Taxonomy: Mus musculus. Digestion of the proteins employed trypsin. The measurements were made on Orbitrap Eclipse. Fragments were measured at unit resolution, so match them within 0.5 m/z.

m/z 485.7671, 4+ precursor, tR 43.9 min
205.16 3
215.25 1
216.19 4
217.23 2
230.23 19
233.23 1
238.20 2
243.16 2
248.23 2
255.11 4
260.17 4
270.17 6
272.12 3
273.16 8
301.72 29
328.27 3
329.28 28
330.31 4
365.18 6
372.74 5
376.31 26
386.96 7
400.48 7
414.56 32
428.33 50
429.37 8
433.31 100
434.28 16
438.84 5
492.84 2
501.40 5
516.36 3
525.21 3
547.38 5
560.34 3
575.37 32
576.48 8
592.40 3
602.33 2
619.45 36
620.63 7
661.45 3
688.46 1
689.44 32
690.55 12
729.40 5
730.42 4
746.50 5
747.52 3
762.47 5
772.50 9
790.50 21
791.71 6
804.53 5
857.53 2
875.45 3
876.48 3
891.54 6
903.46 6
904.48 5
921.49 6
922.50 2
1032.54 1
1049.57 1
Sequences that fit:
  (+229.16)-VVFNTMQSGQWGK(+229.16) (firm)
PTMs: a TMT 6/10/11-plex tag on the N-terminus and a TMT 6/10/11-plex tag on K13 | Molecular formula: C82[13C]8H140N20[15N]2O23S | Precursor mass error: +0.1 ppm | Intensity explained: 64% | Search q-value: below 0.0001 | Protein match: Galectin-4 (Lgals4, Q8K419) | Residues: 74-86 | Measured neutral mass: 1939.039 Da
Peak labels: 329.28: b(1)+, 376.31: y(1)+, 428.33: b(2)+, 429.37: b(2)+ 13C, 433.31: y(2)+, 434.28: y(2)+ 13C, 547.38: a(3)+, 575.37: b(3)+, 576.48: b(3)+ 13C, 619.45: y(3)+, 620.63: y(3)+ 13C, 689.44: b(4)+, 690.55: b(4)+ 13C, 762.47: a(5)+, 772.50: b(5)-H2O+, 790.50: b(5)+, 804.53: y(5)+, 891.54: y(6)+, 921.49: b(6)+, 922.50: b(6)+ 13C, 1049.57: b(7)+